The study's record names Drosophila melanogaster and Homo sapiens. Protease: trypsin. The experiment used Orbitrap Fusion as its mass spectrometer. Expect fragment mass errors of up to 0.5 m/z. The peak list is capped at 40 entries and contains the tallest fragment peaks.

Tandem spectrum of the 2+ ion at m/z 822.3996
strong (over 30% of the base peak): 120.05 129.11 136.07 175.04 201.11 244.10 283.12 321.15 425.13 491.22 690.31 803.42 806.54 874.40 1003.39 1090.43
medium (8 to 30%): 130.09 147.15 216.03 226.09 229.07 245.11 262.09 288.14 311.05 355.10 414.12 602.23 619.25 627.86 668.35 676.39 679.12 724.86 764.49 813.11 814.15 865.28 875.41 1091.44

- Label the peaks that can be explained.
  147.15 [y1+ +K], 321.15 [y3+ +SS], 491.22 [y5+ +GI], 619.25 [y6+ +Q], 690.31 [y7+ +A], 803.42 [y8+ +L], 874.40 [y9+ +A], 1003.39 [y10+ +E], 1090.43 [y11+ +S], 311.05 [b2+ +YF], 425.13 [b3+ +N], 129.11 [y1-H2O+], 216.03 [y2-H2O+], 602.23 [y6-NH3+], 283.12 [a2+], 120.05 [imm. F], 875.41 [y9+ isotope], 1091.44 [y11+ isotope]

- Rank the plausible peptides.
  1. YFNESEALAQGISSK (99%)